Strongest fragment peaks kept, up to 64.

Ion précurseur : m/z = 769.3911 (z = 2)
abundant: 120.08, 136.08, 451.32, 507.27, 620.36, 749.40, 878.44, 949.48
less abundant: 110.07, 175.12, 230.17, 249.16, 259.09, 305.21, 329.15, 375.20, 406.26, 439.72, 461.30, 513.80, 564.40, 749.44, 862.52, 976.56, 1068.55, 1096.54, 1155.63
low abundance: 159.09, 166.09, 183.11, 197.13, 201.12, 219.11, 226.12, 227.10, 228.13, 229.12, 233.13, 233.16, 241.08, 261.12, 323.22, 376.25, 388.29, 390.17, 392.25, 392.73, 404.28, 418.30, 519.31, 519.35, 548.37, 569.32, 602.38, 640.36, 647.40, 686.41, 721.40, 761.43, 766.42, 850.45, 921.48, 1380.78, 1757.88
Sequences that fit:
#1 (tmtpro)-SDLEEAFLYF (confident, 99%)
Elemental formula: C67[13C]7H105N11[15N]2O22; Error: +0.2 ppm; Cleavages seen: 9 of 9; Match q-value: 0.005
Identified fragments: 120.08 -> F immonium, 136.08 -> Y immonium, 166.09 -> y_1, 201.12 -> internal DL-CO, 219.11 -> internal AF, 229.12 -> internal DL, 241.08 -> internal EE-H2O, 259.09 -> internal EE, 305.21 -> whole tag, 329.15 -> y_2, 392.25 -> b_1, 507.27 -> b_2, 620.36 -> b_3, 721.40 -> a_4, 749.40 -> b_4, 850.45 -> a_5, 878.44 -> b_5, 921.48 -> a_6, 949.48 -> b_6, 1068.55 -> a_7, 1096.54 -> b_7

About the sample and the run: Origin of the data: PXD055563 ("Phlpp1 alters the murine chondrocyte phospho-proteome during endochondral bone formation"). The sample comes from Mus musculus. Recorded for this sample: material: chondrocytes; extract: total protein (unenriched); fraction: 09. Protease for the digest: trypsin. What were the spectra measured on? Orbitrap Fusion Lumos.